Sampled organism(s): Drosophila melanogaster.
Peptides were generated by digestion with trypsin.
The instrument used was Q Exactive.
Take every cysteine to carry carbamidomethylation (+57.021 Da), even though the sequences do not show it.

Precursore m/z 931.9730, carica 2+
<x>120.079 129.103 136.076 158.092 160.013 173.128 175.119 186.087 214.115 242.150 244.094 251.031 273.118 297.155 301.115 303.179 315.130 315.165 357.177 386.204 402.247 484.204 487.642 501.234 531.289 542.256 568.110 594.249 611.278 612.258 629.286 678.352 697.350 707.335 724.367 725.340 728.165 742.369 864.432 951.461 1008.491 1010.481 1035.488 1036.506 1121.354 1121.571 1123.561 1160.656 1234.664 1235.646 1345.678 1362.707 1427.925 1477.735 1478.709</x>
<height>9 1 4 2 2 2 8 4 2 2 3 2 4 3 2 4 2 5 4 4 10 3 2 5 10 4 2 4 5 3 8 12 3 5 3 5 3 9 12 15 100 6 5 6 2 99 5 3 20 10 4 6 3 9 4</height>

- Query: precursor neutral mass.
  Computed: 1861.931 Da. Method: (m/z − 1.00728) × 2.

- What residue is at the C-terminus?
  Arginine [R].

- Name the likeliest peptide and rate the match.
  LSNADQIIGSWFEVQR [very strong, 99%]

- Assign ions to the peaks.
  175.119,y1
303.179,y2
402.247,y3
531.289,y4
678.352,y5
864.432,y6
951.461,y7
1008.491,y8
1121.571,y9
1234.664,y10
1362.707,y11
1477.735,y12
315.165,b3
386.204,b4
501.234,b5
629.286,b6
742.369,b7
158.092,y1-NH3
1345.678,y11-NH3
297.155,b3-H2O
484.204,b5-NH3
611.278,b6-H2O
612.258,b6-NH3
724.367,b7-H2O
725.340,b7-NH3
173.128,a2
186.087,int. NA
242.150,int. QI
244.094,int. DQ
273.118,int. SNA
301.115,int. NAD
315.130,int. ADQ
357.177,int. DQI
120.079,imm F

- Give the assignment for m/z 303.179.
  m/z 303.179 = y2; the last 2 residues (QR), charge 1+.